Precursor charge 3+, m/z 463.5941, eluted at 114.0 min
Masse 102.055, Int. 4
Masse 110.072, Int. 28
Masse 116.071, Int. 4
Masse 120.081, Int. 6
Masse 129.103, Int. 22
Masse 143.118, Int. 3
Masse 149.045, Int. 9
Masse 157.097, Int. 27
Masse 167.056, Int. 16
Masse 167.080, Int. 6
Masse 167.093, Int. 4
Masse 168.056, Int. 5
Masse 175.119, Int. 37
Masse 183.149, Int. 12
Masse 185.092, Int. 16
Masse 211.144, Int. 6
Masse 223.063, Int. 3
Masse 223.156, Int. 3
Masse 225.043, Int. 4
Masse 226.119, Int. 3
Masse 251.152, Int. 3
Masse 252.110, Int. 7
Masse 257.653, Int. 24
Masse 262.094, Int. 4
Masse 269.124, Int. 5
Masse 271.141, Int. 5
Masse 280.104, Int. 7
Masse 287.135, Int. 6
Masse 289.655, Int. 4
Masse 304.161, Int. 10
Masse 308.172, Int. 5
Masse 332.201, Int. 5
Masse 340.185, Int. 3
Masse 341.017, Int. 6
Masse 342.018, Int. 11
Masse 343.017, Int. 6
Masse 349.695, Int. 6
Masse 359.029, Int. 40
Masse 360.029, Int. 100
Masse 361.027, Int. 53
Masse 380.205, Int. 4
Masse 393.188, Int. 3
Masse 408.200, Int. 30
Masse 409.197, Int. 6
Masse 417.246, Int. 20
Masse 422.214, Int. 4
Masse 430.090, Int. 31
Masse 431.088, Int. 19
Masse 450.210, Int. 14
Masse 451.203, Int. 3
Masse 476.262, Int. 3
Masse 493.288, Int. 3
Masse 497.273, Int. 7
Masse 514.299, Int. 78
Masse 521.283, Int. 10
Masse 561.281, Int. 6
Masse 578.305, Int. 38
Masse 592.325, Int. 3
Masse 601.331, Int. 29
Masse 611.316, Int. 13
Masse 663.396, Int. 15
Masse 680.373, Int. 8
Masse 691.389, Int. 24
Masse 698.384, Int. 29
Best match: (+57.02)-VNHIGLPSPIER 90%
Mods: carbamidomethylation on the N-terminus; Theoretical neutral mass: 1387.7572 Da; Intensity explained: 58%; Backbone bonds with an ion: 11 of 11; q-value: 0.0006; Order taken from the database: none
Marked peaks:
- 175.119: y1
- 304.161: y2
- 417.246: y3
- 514.299: y4
- 257.653: y4(2+)
- 601.331: y5
- 698.384: y6
- 349.695: y6(2+)
- 157.097: b1
- 271.141: b2
- 408.200: b3
- 521.283: b4
- 578.305: b5
- 289.655: b5(2+)
- 691.389: b6
- 287.135: y2-17
- 497.273: y4-17
- 680.373: y6-18
- 561.281: b5-17
- 129.103: a1
- 380.205: a3
- 493.288: a4
- 663.396: a6
- 167.080: int PS-18
- 183.149: int LP-28
- 185.092: int PS
- 211.144: int LP
- 223.156: int HI-28
- 251.152: int HI
- 252.110: int NH
- 308.172: int HIG
- 340.185: int PIE
- 422.214: int NHIG
- 102.055: imm(E)
- 110.072: imm(H)

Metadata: The sample material stems from Canis lupus familiaris. Conditions of this sample: material: serum; extract: SCX elution 100 mM NH4HCO3. The protein sample was treated with trypsin for digestion. Instrument = Q Exactive.